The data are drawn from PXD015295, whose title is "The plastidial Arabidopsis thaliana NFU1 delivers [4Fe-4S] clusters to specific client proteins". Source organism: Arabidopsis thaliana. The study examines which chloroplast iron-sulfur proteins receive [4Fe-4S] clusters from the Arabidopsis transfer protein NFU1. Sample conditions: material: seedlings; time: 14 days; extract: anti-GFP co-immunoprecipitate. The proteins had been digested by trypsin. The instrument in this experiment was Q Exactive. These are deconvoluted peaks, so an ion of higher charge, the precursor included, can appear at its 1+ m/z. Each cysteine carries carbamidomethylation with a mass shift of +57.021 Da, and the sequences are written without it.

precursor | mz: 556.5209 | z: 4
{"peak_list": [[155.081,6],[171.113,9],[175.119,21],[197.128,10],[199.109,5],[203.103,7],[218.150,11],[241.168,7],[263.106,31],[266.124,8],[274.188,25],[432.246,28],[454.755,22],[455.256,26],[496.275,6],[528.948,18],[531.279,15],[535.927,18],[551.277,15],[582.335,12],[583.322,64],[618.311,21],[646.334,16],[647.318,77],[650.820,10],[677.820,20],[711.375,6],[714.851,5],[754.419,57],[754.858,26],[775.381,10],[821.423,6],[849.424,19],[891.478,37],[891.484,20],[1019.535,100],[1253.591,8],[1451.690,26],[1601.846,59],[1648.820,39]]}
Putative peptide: KSDSLSPGPTDSDTDKSSTVAK (0.90)
Molecular formula: C90H151N25O40 | Mass error: -0.2 ppm | Share of listed intensity explained: 16% | Cleavages seen: 7 of 21 | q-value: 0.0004 | Residues whose order the peaks leave open: K1-L5, D11-V20, A21-K22
Marked peaks:
754.858 → y15^2
1451.690 → y14
618.311 → b6
677.820 → y13^2
535.927 → y16^3
531.279 → b5
218.150 → y2
1253.591 → y12
199.109 → b2-NH3